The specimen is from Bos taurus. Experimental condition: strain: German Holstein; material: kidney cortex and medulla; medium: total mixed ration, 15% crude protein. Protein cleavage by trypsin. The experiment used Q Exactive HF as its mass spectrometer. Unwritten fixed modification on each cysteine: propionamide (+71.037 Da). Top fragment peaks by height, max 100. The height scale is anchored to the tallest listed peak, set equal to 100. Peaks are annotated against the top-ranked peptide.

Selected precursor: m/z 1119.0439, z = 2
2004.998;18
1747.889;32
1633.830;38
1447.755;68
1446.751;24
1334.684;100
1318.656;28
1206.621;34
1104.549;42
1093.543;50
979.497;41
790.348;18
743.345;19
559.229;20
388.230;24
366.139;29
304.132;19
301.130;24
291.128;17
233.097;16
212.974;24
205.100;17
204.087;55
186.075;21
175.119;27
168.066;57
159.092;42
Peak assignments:
y10 1334.684
y11 1447.755
y8 1093.543
imm. W 159.092
y7 979.497
y12 1633.830
y9 1206.621
y13 1747.889
y1 175.119
internal WN 301.130
y3 388.230
b3 304.132
y15 2004.998
b6 790.348
a2 205.100
b2 233.097
Top hit: TMAWNWIQLNWEYLVNR (probable)
Calculated mass: 2236.0888 Da
Precursor error: -6.9 ppm
Matched intensity: 63%
Backbone bonds with an ion: 11 of 16
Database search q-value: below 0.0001
Protein: Glutamyl aminopeptidase (ENPEP, Q32LQ0)
Location: 866-882
Residues whose order the peaks leave open: T1-M2, W11-L14, V15-N16